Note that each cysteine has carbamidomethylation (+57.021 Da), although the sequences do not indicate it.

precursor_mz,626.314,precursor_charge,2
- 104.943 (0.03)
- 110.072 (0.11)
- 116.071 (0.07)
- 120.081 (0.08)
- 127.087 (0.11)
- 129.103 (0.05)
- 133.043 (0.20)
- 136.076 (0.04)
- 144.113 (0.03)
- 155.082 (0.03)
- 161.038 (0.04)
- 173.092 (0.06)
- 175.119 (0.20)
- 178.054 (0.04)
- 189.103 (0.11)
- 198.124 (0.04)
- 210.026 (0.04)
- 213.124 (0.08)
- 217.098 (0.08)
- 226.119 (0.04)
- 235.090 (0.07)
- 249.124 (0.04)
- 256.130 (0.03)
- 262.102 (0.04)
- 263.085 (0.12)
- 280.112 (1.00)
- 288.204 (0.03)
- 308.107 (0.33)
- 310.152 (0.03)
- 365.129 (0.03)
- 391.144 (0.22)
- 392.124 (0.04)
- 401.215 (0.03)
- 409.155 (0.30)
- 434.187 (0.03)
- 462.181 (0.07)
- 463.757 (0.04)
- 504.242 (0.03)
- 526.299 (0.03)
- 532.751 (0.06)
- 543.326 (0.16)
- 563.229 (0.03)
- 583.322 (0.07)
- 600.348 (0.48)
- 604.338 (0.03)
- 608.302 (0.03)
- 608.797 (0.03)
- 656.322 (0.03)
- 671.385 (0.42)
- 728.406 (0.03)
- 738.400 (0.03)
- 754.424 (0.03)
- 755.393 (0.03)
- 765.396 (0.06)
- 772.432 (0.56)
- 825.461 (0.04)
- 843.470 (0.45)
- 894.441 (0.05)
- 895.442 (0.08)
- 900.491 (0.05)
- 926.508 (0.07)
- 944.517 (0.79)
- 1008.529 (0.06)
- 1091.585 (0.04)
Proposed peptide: CFTATAGPGTLR - very high
PTMs: only the fixed ones
Calculated mass: 1250.6078 Da
Backbone bonds with an ion: 9 of 11
Protein match: 2-oxoglutarate:ferredoxin oxidoredutase alpha subunit (forA, A0A0S4KPW9)
Organism: Candidatus Nitrospira
Precursor neutral mass: 1250.613 Da
Ions assigned: 120.081 imm(F), 127.087 int. GP-CO, 133.043 a1, 155.082 int. GP, 173.092 int. TA, 175.119 y1, 226.119 int. AGP, 249.124 int. FT, 256.130 int. PGT, 280.112 a2, 288.204 y2, 308.107 b2, 391.144 b3-H2O, 409.155 b3, 462.181 b4-H2O, 463.757 y10-H2O^2, 526.299 y5-NH3, 543.326 y5, 563.229 b5-H2O, 583.322 y6-NH3, 600.348 y6, 671.385 y7, 754.424 y8-H2O, 772.432 y8, 825.461 y9-H2O, 843.470 y9, 926.508 y10-H2O, 944.517 y10, 1091.585 y11

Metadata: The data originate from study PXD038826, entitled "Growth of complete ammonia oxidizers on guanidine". Sample species: Candidatus Nitrospira inopinata. The digest was prepared with trypsin. Tandem mass spectra were obtained on Q Exactive HF by means of HCD fragmentation.